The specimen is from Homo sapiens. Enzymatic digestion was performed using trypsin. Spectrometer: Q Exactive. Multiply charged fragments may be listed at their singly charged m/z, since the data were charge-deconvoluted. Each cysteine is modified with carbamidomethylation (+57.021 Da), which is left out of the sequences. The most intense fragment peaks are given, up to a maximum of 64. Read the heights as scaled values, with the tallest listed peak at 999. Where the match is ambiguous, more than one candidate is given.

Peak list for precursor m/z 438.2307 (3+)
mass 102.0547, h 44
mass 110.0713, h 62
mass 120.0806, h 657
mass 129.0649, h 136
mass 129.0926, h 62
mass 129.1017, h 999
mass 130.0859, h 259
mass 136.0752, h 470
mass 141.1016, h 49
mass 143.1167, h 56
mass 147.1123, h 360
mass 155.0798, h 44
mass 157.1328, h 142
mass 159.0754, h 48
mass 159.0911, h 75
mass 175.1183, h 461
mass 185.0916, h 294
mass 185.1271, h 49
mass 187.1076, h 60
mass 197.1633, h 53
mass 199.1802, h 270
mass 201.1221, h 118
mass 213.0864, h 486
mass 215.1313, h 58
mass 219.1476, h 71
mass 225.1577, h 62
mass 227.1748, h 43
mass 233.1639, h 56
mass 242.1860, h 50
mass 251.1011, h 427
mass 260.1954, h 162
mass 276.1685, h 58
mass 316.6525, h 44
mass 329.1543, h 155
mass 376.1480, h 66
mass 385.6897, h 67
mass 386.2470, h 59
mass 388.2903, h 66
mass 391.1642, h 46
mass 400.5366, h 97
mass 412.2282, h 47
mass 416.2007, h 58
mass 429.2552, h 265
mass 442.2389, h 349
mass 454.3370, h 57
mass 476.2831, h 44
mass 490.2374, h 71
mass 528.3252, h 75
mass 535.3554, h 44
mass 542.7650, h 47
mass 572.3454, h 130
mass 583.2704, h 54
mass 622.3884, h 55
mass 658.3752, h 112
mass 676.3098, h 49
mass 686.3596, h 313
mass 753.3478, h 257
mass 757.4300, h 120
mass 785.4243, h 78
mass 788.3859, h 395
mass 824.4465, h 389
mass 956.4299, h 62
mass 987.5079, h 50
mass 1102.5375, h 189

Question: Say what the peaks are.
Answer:
- y1, 147.11
- y2, 260.20
- y3, 388.29
- y4, 535.36
- y5, 622.39
- y7, 824.45
- y8, 987.51
- y9, 1102.54
- y10^3, 400.54
- y1-18, 129.10
- y1-17, 130.09
- y2-18, 242.19
- y9-18^2, 542.77
- internal PDY, 376.15
- internal SFKI, 476.28
- immonium F, 120.08
- immonium Y, 136.08

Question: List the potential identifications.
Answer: IPDYSDSFKIK
Est. probability: 99%